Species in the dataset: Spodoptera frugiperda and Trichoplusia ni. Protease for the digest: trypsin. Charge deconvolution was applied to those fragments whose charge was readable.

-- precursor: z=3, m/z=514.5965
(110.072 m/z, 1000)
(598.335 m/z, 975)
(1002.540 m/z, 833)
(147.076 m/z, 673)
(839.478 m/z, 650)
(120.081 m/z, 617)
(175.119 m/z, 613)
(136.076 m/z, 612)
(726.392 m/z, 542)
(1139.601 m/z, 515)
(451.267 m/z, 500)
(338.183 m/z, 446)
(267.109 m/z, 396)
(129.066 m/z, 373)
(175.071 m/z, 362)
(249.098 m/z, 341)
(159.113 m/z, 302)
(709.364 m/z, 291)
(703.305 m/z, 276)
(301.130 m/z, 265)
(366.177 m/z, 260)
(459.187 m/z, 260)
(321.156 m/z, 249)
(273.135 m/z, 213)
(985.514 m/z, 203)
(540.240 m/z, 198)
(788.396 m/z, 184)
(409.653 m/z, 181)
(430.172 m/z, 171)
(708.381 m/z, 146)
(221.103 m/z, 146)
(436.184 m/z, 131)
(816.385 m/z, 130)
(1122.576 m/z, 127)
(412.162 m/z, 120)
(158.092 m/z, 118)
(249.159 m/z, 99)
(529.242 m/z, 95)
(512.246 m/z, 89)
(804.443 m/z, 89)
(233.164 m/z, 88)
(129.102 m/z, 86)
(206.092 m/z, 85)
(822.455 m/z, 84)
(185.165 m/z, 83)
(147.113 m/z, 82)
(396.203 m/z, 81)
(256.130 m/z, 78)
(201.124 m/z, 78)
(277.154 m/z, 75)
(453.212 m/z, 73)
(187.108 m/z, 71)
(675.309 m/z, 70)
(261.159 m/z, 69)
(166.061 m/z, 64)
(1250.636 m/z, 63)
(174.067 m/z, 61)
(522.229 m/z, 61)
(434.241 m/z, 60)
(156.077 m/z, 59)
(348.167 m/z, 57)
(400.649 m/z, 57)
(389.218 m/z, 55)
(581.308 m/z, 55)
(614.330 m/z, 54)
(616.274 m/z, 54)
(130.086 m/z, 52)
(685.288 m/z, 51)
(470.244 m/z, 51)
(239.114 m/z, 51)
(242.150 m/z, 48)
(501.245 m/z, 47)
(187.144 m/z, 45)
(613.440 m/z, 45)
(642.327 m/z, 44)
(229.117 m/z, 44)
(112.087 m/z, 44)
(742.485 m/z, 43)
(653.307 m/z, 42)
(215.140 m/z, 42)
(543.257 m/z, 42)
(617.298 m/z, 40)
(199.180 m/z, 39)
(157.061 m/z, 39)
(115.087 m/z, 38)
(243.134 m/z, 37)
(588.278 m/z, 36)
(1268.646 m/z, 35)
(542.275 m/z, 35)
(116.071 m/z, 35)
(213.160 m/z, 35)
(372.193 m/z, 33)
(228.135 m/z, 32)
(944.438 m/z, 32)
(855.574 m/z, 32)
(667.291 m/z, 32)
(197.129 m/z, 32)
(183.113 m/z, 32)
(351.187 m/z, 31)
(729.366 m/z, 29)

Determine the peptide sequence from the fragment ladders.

The precursor sits at m/z 514.5965 with charge 3+, so the neutral mass is 1540.768 Da.

y ladder from the C-terminus, baseline water + proton = 19.018:
y1 175.119: +156.101 = R
y2 338.183: +163.064 = Y
y3 451.267: +113.084 = L/I
y4 598.335: +147.068 = F
y5 726.392: +128.057 = Q
y6 839.478: +113.086 = L/I
y7 1002.540: +163.062 = Y
y8 1139.601: +137.061 = H
y9 1268.646: +129.045 = E
Last y -> MH+ (whole peptide): 273.13 = a gap that could be C(+57.02) + L/I, or S + W

b-ion ladder, read starting at the N-terminus, from a single proton (1.007):
b2 175.071: +174.064 = a mass that would fit S + S
b ion 540.240: +365.169 = a gap that this step does not resolve
b ion 703.305: +163.065 = Y
b ion 816.385: +113.080 = L/I

Joining the ladders at b 175.071 and y 1268.646: 99.07 = V

So far the sequence reads (174.064 Da)VEHYLQFLYR, with masses in place of the unread parts. I and L are not distinguished.

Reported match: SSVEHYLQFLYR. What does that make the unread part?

174.064 = SS (calculated 174.064)
Its calculated mass is 1540.767 Da, and the precursor gives 1540.768.

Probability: 99%
Matched peaks: 175.119 y1 | 338.183 y2 | 451.267 y3 | 598.335 y4 | 726.392 y5 | 839.478 y6 | 1002.540 y7 | 1139.601 y8 | 1268.646 y9 | 175.071 b2 | 540.240 b5 | 703.305 b6 | 816.385 b7 | 158.092 y1-NH3 | 321.156 y2-NH3 | 434.241 y3-NH3 | 581.308 y4-NH3 | 709.364 y5-NH3 | 822.455 y6-NH3 | 985.514 y7-NH3 | 1122.576 y8-NH3 | 1250.636 y9-H2O | 157.061 b2-H2O | 256.130 b3-H2O | 522.229 b5-H2O | 685.288 b6-H2O | 147.076 a2 | 512.246 a5 | 675.309 a6 | 788.396 a7 | 159.113 int. SV-CO | 187.108 int. SV | 201.124 int. VE-CO | 229.117 int. VE | 233.164 int. FL-CO | 239.114 int. EH-CO | 242.150 int. LQ | 249.098 int. EH-H2O | 249.159 int. YL-CO | 261.159 int. FL | 267.109 int. EH | 273.135 int. HY-CO | 277.154 int. YL | 301.130 int. HY | 348.167 int. VEH-H2O | 366.177 int. VEH | 389.218 int. LQF | 412.162 int. EHY-H2O | 430.172 int. EHY | 453.212 int. SVEH | 529.242 int. VEHY | 542.275 int. HYLQ | 543.257 int. EHYL | 110.072 immonium H | 112.087 immonium R-NH3 | 120.081 immonium F | 136.076 immonium Y